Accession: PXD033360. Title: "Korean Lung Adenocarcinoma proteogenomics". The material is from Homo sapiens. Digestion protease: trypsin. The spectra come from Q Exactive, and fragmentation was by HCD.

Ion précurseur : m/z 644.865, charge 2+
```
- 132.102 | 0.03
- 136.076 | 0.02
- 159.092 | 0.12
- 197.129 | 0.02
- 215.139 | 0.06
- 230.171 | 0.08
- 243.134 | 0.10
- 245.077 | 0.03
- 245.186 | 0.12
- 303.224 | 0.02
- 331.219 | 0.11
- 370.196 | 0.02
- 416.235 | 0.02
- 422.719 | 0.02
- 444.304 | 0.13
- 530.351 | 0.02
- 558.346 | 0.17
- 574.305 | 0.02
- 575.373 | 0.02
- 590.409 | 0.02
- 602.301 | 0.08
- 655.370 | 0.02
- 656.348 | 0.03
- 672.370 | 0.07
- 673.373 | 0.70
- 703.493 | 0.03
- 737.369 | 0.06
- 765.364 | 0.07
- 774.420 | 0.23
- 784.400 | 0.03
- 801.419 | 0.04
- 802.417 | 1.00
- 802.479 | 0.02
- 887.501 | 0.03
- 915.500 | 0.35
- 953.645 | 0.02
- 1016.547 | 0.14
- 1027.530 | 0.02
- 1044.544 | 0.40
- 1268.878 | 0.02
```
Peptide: [TMT6plex]-TLNDELEII
Match confidence: 99%
Could also be: n/a
Modified residues: a TMT 6/10/11-plex tag on the N-terminus; Elemental formula: C54[13C]4H98N11[15N]O20; Theoretical neutral mass: 1287.7125 Da; Share of listed intensity explained: 84%; Bond coverage: 8 of 8; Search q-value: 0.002; Source protein: 60 kDa heat shock protein, mitochondrial (HSPD1, P10809); Position in protein: 206-214
Fragment ions:
```
- 132.102 | 0.03 "y1"
- 136.076 | 0.02 "?"
- 159.092 | 0.12 "?"
- 197.129 | 0.02 "?"
- 215.139 | 0.06 "int EL-CO"
- 230.171 | 0.08 "intact tag"
- 243.134 | 0.10 "int EL"
- 245.077 | 0.03 "int DE"
- 245.186 | 0.12 "y2"
- 303.224 | 0.02 "a1"
- 331.219 | 0.11 "b1"
- 370.196 | 0.02 "?"
- 416.235 | 0.02 "?"
- 422.719 | 0.02 "?"
- 444.304 | 0.13 "b2"
- 530.351 | 0.02 "a3"
- 558.346 | 0.17 "b3"
- 574.305 | 0.02 "?"
- 575.373 | 0.02 "?"
- 590.409 | 0.02 "?"
- 602.301 | 0.08 "?"
- 655.370 | 0.02 "?"
- 656.348 | 0.03 "b4-NH3"
- 672.370 | 0.07 "?"
- 673.373 | 0.70 "b4"
- 703.493 | 0.03 "?"
- 737.369 | 0.06 "?"
- 765.364 | 0.07 "?"
- 774.420 | 0.23 "a5"
- 784.400 | 0.03 "b5-H2O"
- 801.419 | 0.04 "?"
- 802.417 | 1.00 "b5"
- 802.479 | 0.02 "?"
- 887.501 | 0.03 "a6"
- 915.500 | 0.35 "b6"
- 953.645 | 0.02 "?"
- 1016.547 | 0.14 "a7"
- 1027.530 | 0.02 "?"
- 1044.544 | 0.40 "b7"
- 1268.878 | 0.02 "?"
```